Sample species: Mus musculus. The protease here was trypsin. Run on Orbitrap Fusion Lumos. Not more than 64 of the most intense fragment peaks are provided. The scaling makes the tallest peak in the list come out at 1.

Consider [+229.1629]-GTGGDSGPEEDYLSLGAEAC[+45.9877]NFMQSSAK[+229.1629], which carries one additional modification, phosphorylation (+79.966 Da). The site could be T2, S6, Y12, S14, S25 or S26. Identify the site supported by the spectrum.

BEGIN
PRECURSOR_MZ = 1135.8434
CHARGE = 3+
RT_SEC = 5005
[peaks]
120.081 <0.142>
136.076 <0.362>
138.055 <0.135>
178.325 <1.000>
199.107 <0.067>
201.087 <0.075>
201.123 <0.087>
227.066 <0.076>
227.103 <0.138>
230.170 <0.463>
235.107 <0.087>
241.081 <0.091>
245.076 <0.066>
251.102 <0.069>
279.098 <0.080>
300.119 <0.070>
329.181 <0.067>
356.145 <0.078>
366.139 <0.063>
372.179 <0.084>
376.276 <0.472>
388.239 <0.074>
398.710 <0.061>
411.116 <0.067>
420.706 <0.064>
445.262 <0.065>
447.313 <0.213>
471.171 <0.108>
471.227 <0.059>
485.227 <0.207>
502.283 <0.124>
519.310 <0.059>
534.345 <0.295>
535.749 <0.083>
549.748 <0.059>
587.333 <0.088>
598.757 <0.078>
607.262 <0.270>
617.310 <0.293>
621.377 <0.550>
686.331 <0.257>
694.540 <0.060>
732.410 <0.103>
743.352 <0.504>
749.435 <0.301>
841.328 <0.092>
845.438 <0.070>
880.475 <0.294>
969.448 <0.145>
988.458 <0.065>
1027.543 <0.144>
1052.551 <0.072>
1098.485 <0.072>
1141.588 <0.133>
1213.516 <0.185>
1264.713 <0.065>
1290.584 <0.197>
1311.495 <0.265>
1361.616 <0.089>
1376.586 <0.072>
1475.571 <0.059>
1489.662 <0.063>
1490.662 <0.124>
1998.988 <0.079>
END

Result: site S6, [+229.1629]-GTGGDS[+79.9663]GPEEDYLSLGAEAC[+45.9877]NFMQSSAK[+229.1629]. The assignment to S6 agrees with b2 at 388.239, b4 at 502.283 and b5 at 617.310, while the assignment to T2 does not. Checked against b7 at 841.328 and b11 at 1311.495: S6 fits, no fit for Y12. When tested against b7 at 841.328 and b11 at 1311.495, the placement at S6 holds and the placement at S14 does not.

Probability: 90%
Labelled peaks:
ion	m/z
y4	621.377
b7-H3PO4	743.352
y1	376.276
cleaved tag	230.170
Y immonium	136.076
y5	749.435
y3	534.345
y6	880.475
b5	617.310
b11	1311.495
b6-H3PO4	686.331
y2	447.313
y9	1290.584
b11-H3PO4	1213.516
b9-H3PO4	969.448
y7	1027.543
F immonium	120.081
PE internal	227.103
y8	1141.588
y11	1490.662
b4	502.283
PEED internal	471.171
y5-NH3	732.410
b7	841.328
y10	1361.616
LS internal	201.123
DY internal	279.098
PEE internal	356.145
ED-H2O internal	227.066
AE internal	201.087
b2	388.239
b12-H3PO4	1376.586
b10-H3PO4	1098.485
DY-CO internal	251.102
C[+45.9877]NF internal	411.116
PE-CO internal	199.107
SLGA internal	329.181
ED internal	245.076
b3	445.262
b13-H3PO4	1489.662